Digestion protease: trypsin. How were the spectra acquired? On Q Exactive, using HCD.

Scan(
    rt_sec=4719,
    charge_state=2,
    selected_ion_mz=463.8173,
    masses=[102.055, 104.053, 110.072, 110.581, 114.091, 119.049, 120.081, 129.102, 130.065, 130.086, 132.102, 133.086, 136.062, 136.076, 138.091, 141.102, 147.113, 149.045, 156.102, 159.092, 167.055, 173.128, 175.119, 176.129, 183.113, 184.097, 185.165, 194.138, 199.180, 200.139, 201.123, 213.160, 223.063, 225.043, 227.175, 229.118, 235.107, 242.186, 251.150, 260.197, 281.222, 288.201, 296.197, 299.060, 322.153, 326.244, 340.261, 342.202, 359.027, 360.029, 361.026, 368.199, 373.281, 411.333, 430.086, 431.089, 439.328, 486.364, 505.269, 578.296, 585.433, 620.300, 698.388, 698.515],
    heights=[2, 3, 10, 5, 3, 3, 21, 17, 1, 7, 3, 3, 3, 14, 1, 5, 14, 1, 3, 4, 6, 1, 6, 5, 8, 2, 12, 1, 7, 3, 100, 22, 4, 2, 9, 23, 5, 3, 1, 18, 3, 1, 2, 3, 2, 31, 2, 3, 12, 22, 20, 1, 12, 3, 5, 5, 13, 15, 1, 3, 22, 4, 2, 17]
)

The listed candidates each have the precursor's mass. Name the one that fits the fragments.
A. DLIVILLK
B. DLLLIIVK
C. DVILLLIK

A
The b and y ion matches total 8 for A, 5 for B and 4 for C.

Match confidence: 99%
Ions assigned: 147.113 y1; 260.197 y2; 373.281 y3; 486.364 y4; 585.433 y5; 698.515 y6; 229.118 b2; 342.202 b3; 129.102 y1-H2O; 130.086 y1-NH3; 242.186 y2-H2O; 201.123 a2; 185.165 internal IV-CO; 199.180 internal LI-CO; 213.160 internal IV; 227.175 internal LI; 326.244 internal LIV; 340.261 internal ILL; 439.328 internal LIVI